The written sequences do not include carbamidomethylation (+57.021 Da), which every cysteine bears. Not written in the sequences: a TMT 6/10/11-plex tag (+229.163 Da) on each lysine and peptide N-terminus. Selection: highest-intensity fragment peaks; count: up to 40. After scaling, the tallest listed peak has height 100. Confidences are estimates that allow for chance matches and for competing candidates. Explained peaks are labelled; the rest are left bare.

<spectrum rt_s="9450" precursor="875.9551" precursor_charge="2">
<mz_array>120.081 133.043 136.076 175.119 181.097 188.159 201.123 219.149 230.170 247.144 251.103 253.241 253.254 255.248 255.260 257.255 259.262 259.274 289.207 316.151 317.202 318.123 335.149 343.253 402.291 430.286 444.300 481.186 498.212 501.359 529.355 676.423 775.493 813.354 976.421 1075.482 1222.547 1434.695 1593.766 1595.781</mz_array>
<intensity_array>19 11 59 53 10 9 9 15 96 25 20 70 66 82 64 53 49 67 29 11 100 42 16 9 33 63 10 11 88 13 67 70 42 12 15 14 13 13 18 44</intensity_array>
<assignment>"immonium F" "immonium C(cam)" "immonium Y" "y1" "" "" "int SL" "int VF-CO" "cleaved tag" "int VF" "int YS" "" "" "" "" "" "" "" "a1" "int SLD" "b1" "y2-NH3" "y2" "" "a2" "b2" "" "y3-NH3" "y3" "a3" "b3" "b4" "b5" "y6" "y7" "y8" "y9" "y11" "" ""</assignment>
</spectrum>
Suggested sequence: SLVFVYSLDYCR
Estimated probability: 0.99
Modifications: only the fixed ones
Monoisotopic mass: 1749.8963 Da
Precursor error: -0.4 ppm
Protein's organism: Mytilus galloprovincialis
Observed mass: 1749.896 Da
Peptide ends: one end was not made by the enzyme
Residues whose order the peaks leave open: S7-D9

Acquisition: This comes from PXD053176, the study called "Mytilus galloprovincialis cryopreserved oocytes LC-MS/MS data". Sample from Mytilus galloprovincialis. Conditions of this sample: material: oocytes; multiplexed conditions: seawater control, DMSO 1.5 M, ethylene glycol 1.5 M, each cryoprotectant with flash freezing or monitored slow freezing; fraction: 7. Enzymatic digestion was performed using trypsin. The mass spectrometer was LTQ Orbitrap Elite.